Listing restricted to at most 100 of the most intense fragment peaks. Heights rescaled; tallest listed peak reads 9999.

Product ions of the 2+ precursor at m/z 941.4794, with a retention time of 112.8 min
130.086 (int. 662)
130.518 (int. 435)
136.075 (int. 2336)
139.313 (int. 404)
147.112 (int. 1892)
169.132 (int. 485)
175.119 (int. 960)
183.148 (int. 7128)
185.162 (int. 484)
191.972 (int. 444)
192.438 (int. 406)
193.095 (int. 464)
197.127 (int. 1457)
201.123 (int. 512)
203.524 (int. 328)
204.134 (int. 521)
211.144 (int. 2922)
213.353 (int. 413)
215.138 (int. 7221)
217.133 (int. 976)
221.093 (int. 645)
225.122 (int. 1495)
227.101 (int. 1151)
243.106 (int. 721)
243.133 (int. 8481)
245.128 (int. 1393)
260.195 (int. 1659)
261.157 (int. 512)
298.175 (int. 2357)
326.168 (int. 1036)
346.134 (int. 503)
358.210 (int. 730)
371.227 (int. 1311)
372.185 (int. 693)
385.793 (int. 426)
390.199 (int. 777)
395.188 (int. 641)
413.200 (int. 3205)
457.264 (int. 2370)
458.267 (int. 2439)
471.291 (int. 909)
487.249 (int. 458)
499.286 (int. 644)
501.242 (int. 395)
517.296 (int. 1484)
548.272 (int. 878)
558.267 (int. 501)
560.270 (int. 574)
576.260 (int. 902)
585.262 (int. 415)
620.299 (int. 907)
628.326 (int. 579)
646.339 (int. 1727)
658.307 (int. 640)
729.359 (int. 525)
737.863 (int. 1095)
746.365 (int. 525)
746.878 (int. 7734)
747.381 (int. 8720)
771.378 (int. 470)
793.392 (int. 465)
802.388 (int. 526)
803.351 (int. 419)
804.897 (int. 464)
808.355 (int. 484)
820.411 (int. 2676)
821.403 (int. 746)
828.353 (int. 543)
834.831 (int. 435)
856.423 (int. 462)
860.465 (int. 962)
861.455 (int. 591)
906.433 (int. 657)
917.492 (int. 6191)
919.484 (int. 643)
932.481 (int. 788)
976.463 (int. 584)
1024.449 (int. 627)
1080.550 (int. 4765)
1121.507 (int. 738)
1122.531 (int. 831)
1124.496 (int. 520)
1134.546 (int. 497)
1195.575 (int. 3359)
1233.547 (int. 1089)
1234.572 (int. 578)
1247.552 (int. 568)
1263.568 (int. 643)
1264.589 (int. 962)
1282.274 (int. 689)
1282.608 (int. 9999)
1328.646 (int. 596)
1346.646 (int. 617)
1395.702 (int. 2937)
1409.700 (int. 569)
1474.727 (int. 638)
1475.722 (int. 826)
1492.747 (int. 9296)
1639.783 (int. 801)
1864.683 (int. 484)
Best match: ELFPLSDYGLTEQEIK - 0.99
PTMs: none | Chemical formula: C86H132N18O29 | Precursor error: +1.9 ppm | Share of listed intensity explained: 75% | Bond coverage: 13 of 15 | Taxon: Bacillus atrophaeus | Stretches of unproven order: E1-L2, Q13-E14
Peak annotations: 147.112 -> y1 | 260.195 -> y2 | 517.296 -> y4 | 646.339 -> y5 | 747.381 -> y6 | 860.465 -> y7 | 917.492 -> y8 | 1080.550 -> y9 | 1195.575 -> y10 | 1282.608 -> y11 | 1395.702 -> y12 | 1492.747 -> y13 | 746.878 -> y13++ | 820.411 -> y14++ | 243.133 -> b2 | 390.199 -> b3 | 487.249 -> b4 | 802.388 -> b7 | 130.086 -> y1-NH3 | 371.227 -> y3-H2O | 499.286 -> y4-H2O | 628.326 -> y5-H2O | 1264.589 -> y11-H2O | 1474.727 -> y13-H2O | 737.863 -> y13-H2O++ | 225.122 -> b2-H2O | 372.185 -> b3-H2O | 1475.722 -> b13-H2O | 215.138 -> a2 | 932.481 -> precursor-H2O++ | 183.148 -> int. PL-CO | 193.095 -> int. YG-CO | 201.123 -> int. LS | 211.144 -> int. PL | 217.133 -> int. FP-CO | 221.093 -> int. YG | 245.128 -> int. FP | 261.157 -> int. LF | 298.175 -> int. PLS | 358.210 -> int. LFP | 413.200 -> int. PLSD | 471.291 -> int. LFPL | 576.260 -> int. PLSDY | 136.075 -> immonium Y

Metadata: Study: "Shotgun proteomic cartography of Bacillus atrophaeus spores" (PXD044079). The sample analysed here came from Bacillus atrophaeus ATCC 9372. The digest was prepared with trypsin. Instrument = Q Exactive HF.